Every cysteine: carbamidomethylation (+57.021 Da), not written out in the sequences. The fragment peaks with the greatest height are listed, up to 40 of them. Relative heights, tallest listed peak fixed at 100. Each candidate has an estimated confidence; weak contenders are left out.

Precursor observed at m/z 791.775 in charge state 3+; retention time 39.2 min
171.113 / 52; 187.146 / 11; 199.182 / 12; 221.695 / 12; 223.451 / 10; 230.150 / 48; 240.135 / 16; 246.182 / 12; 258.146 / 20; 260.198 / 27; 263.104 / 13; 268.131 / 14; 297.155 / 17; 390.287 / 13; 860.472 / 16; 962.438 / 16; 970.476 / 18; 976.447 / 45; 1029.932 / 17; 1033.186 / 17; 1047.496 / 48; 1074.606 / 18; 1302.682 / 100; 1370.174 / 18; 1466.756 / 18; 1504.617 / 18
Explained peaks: y2 +LK 260.20; y12 1302.68; b2 +AV 171.11; b3 +S 258.15; b3-H2O 240.14; b4-H2O 297.16; a3 230.15; internal-DF 263.10
Assignment: AVSGISTIITKPGNINVDFADLK
Est. probability: 60%
Measured neutral mass: 2372.303 Da

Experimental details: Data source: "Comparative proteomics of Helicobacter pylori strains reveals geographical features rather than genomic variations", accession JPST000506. Conditions of this sample: organism: Helicobacter pylori. Protein cleavage by trypsin.